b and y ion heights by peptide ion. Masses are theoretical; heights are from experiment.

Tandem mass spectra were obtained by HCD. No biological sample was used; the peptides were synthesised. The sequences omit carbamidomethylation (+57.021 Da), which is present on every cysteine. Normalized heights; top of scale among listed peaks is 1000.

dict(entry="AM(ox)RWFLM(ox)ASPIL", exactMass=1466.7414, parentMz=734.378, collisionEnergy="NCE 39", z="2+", productMz=np.array([1126.517, 1039.485, 821.413, 760.427, 708.329, 561.260, 484.728, 429.271, 411.210, 375.181, 342.239, 245.186, 219.080, 132.102]), ab=np.array([292, 98, 939, 259, 494, 183, 385, 79, 310, 227, 1000, 421, 341, 281]), assignment=["b9", "b8", "b6", "y7", "b5", "b4", "b7²⁺", "y4", "b6²⁺", "b3", "y3", "y2", "b2", "y1"])

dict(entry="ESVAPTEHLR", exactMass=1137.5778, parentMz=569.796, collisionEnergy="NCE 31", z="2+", productMz=np.array([1009.543, 964.473, 922.510, 851.389, 823.442, 752.405, 655.352, 554.305, 505.275, 461.759, 425.262, 412.225, 387.187, 376.706, 328.180, 316.150, 288.203, 217.082, 175.119]), ab=np.array([15, 3, 68, 8, 310, 1000, 87, 48, 16, 18, 60, 131, 30, 355, 10, 122, 29, 82, 39]), assignment=["y9", "b9", "y8", "b8", "y7", "y6", "y5", "y4", "y9²⁺", "y8²⁺", "y3", "y7²⁺", "b4", "y6²⁺", "y5²⁺", "b3", "y2", "b2", "y1"])

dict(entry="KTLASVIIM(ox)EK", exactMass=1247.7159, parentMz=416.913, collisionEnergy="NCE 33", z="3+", productMz=np.array([835.459, 748.427, 713.456, 649.359, 600.372, 536.275, 501.303, 487.291, 423.191, 414.271, 343.234, 325.183, 276.155, 268.641, 251.155, 230.150, 147.113]), ab=np.array([15, 33, 31, 492, 377, 1000, 401, 14, 639, 136, 64, 79, 255, 54, 14, 47, 302]), assignment=["y7", "y6", "b7", "y5", "b6", "y4", "b5", "b9²⁺", "y3", "b4", "b3", "y5²⁺", "y2", "y4²⁺", "b5²⁺", "b2", "y1"])

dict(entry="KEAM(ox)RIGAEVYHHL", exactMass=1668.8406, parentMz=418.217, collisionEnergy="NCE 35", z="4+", productMz=np.array([1101.572, 1002.504, 925.453, 873.461, 802.424, 797.394, 701.351, 671.340, 668.352, 632.821, 632.318, 597.823, 569.283, 551.290, 501.755, 471.575, 437.234, 422.217, 406.220, 401.716, 399.201, 334.679, 329.182, 316.663, 309.156, 285.145, 269.161, 258.145, 203.614, 136.078, 132.102]), ab=np.array([10, 28, 19, 13, 7, 23, 22, 18, 93, 11, 8, 10, 286, 87, 323, 7, 210, 32, 421, 70, 13, 53, 10, 21, 6, 154, 1000, 21, 33, 674, 139]), assignment=["b10", "b9", "y8", "b8", "b7", "y6", "b12²⁺", "y11²⁺", "y5", "b11²⁺", "b5", "y10²⁺", "y4", "b10²⁺", "b9²⁺", "y12³⁺", "b8²⁺", "b11³⁺", "y3", "b7²⁺", "y6²⁺", "y5²⁺", "b3", "b5²⁺", "y8³⁺", "y4²⁺", "y2", "b2", "y3²⁺", "y3³⁺", "y1"])

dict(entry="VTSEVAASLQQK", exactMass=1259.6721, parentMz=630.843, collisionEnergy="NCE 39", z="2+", productMz=np.array([1161.611, 1060.563, 973.531, 844.489, 745.420, 674.383, 658.341, 603.346, 587.304, 581.309, 516.314, 417.198, 403.230, 288.155, 275.171, 201.123, 147.113]), ab=np.array([47, 192, 83, 353, 1000, 567, 34, 543, 31, 35, 302, 228, 327, 59, 353, 795, 228]), assignment=["y11", "y10", "y9", "y8", "y7", "y6", "b7", "y5", "b6", "y11²⁺", "y4", "b4", "y3", "b3", "y2", "b2", "y1"])

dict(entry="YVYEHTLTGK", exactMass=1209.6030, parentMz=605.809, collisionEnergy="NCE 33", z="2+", productMz=np.array([1047.547, 1007.483, 948.479, 906.436, 793.352, 785.415, 692.304, 656.373, 555.245, 524.277, 519.314, 474.743, 426.202, 418.266, 393.211, 328.690, 305.182, 263.139, 204.134, 147.113]), ab=np.array([116, 13, 1000, 28, 70, 353, 56, 553, 15, 192, 338, 428, 62, 174, 53, 140, 253, 512, 248, 215]), assignment=["y9", "b8", "y8", "b7", "b6", "y7", "b5", "y6", "b4", "y9²⁺", "y5", "y8²⁺", "b3", "y4", "y7²⁺", "y6²⁺", "y3", "b2", "y2", "y1"])

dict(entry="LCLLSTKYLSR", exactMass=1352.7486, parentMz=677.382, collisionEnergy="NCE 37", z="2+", productMz=np.array([1080.641, 967.557, 854.473, 767.441, 666.393, 620.840, 538.298, 484.282, 387.206, 375.235, 274.122, 262.151, 175.119]), ab=np.array([529, 670, 1000, 201, 183, 115, 222, 102, 333, 119, 940, 99, 832]), assignment=["y9", "y8", "y7", "y6", "y5", "y10²⁺", "y4", "y8²⁺", "b3", "y3", "b2", "y2", "y1"])

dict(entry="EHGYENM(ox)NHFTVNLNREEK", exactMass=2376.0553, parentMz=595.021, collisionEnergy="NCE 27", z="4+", productMz=np.array([945.942, 902.469, 881.420, 704.325, 693.860, 685.318, 675.342, 625.330, 501.272, 462.909, 394.717, 324.130, 276.155, 267.109, 147.113]), ab=np.array([137, 192, 146, 1000, 210, 193, 121, 451, 194, 149, 76, 119, 360, 850, 376]), assignment=["y15²⁺", "y7", "y14²⁺", "y17³⁺", "y11²⁺", "y16³⁺", "y5", "y10²⁺", "y8²⁺", "y11³⁺", "y6²⁺", "b3", "y2", "b2", "y1"])

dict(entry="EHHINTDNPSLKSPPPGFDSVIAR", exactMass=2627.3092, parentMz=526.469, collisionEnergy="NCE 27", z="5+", productMz=np.array([961.412, 911.448, 864.457, 847.369, 807.436, 785.884, 757.366, 737.358, 724.343, 695.333, 693.842, 660.367, 656.990, 631.295, 621.828, 607.967, 573.252, 556.609, 545.341, 529.736, 524.258, 517.252, 495.280, 491.908, 481.210, 458.309, 424.188, 404.168, 359.240, 330.687, 316.151, 273.174, 267.109, 246.156, 180.124, 175.119, 173.089]), ab=np.array([158, 111, 64, 49, 43, 74, 38, 82, 34, 34, 34, 547, 39, 53, 43, 136, 36, 68, 645, 55, 287, 54, 32, 136, 296, 351, 97, 36, 1000, 29, 31, 31, 47, 159, 28, 143, 73]), assignment=["b8", "b17²⁺", "y8", "b7", "y7", "b14²⁺", "b21³⁺", "b13²⁺", "b20³⁺", "b19³⁺", "b12²⁺", "y6", "b18³⁺", "b5", "y12²⁺", "b17³⁺", "b10²⁺", "b15³⁺", "y5", "b9²⁺", "b14³⁺", "b4", "y14³⁺", "b13³⁺", "b8²⁺", "y4", "b7²⁺", "b3", "y3", "y6²⁺", "b5²⁺", "y5²⁺", "b2", "y2", "y3²⁺", "y1", "b4³⁺"])

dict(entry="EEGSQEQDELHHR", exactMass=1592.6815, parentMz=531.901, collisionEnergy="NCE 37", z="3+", productMz=np.array([1063.492, 934.449, 806.390, 691.363, 668.305, 639.795, 596.279, 562.321, 532.249, 467.728, 449.237, 403.699, 346.185, 312.178, 281.664, 259.092, 225.122, 175.119]), ab=np.array([244, 265, 577, 445, 162, 72, 69, 443, 262, 124, 959, 171, 138, 1000, 141, 103, 182, 707]), assignment=["y8", "y7", "y6", "y5", "y11²⁺", "y10²⁺", "y9²⁺", "y4", "y8²⁺", "y7²⁺", "y3", "y6²⁺", "y5²⁺", "y2", "y4²⁺", "b2", "y3²⁺", "y1"])

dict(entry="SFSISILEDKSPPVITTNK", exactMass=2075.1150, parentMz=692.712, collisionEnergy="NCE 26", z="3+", productMz=np.array([1441.790, 1328.706, 1207.620, 1199.663, 1120.589, 1084.636, 995.049, 992.494, 956.541, 921.515, 877.999, 869.509, 821.457, 807.443, 777.940, 772.456, 721.398, 675.404, 664.856, 652.840, 635.340, 600.335, 576.335, 542.822, 522.256, 478.774, 463.251, 435.258, 386.732, 362.203, 322.140, 261.156, 235.108, 147.113]), ab=np.array([7, 13, 69, 18, 12, 15, 12, 5, 97, 1000, 173, 148, 432, 18, 87, 116, 134, 18, 37, 26, 5, 27, 35, 6, 6, 6, 50, 221, 13, 18, 89, 18, 219, 12]), assignment=["y13", "y12", "b11", "y11", "b10", "y10", "y18²⁺", "b9", "y9", "y17²⁺", "y16²⁺", "y8", "y15²⁺", "b15²⁺", "y14²⁺", "y7", "y13²⁺", "y6", "y12²⁺", "b12²⁺", "b6", "y11²⁺", "y5", "y10²⁺", "b5", "y9²⁺", "y4", "y8²⁺", "y7²⁺", "y3", "b3", "y2", "b2", "y1"])